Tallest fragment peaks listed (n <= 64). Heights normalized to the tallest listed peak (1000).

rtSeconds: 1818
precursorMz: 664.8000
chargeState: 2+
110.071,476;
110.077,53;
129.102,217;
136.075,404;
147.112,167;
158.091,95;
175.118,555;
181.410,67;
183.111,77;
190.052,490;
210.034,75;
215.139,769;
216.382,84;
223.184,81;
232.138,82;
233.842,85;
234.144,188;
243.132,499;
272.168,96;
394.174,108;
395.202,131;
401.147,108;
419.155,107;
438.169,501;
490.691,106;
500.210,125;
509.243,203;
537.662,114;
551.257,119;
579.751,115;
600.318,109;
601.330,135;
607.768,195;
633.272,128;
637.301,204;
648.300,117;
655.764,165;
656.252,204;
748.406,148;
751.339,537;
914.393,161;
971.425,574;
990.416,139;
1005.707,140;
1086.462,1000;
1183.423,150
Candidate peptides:
1) LEN(deam)GYNQNYGR (prob. 99%)
PTMs: deamidation on N3
Molecular formula: C56H81N17O21
Calculated monoisotopic mass: 1327.5793 Da
Mass error: +4.6 ppm
Intensity explained: 49%
Cleavages seen: 8 of 10
Neutral mass: 1327.585 Da
Stretches of unproven order: L1-E2, G4-Y5
Fragment matches:
  175.118 y(1) +R
  232.138 y(2) +G
  395.202 y(3) +Y
  509.243 y(4) +N
  637.301 y(5) +Q
  751.339 y(6) +N
  971.425 y(8) +GY
  1086.462 y(9) +N(deam)
  243.132 b(2) +LE
  158.091 y(1)-NH3
  215.139 a(2)
  136.075 Y immonium

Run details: Source organism: Homo sapiens. Fragmentation: HCD.